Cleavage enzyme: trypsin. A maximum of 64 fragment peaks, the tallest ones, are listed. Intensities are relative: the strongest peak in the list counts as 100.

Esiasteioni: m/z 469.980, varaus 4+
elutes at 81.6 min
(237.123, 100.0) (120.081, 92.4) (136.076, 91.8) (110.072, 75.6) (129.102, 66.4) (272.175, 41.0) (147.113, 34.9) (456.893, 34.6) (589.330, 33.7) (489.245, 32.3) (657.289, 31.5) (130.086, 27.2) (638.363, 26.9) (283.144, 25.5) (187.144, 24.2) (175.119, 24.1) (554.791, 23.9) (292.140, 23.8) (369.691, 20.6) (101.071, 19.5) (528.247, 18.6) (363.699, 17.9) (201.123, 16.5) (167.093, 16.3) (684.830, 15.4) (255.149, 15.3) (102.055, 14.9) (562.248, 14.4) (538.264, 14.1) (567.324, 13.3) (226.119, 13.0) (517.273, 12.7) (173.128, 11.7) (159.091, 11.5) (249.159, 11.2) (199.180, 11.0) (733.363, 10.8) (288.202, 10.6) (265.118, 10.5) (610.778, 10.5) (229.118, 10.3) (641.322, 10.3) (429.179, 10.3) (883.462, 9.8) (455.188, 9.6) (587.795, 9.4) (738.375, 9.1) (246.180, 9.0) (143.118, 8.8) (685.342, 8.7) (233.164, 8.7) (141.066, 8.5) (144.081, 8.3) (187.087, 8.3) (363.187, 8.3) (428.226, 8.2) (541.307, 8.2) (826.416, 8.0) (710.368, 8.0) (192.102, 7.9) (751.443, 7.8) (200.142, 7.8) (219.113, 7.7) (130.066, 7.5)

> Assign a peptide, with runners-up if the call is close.
* TYFPH(+57.02)FDVSHGSAQVK, probability 85%

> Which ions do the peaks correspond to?
147.113 y1; 246.180 y2; 589.330 y6; 363.699 y7²⁺; 587.795 y11²⁺; 684.830 y12²⁺; 456.893 y12³⁺; 733.363 y13²⁺; 489.245 y13³⁺; 538.264 y14³⁺; 265.118 b2; 129.102 y1-H2O; 130.086 y1-NH3; 237.123 a2; 292.140 int. PH(+57.02); 101.071 immonium Q; 110.072 immonium H; 120.081 immonium F; 136.076 immonium Y

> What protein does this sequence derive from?
Hemoglobin subunit alpha (Hba, P01942), residues 42 to 57; the same sequence is also encoded elsewhere (other genes: 8).

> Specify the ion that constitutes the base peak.
m/z: 237.123 | Ion: a2 | Description: the first 2 residues (TY), charge 1+, minus CO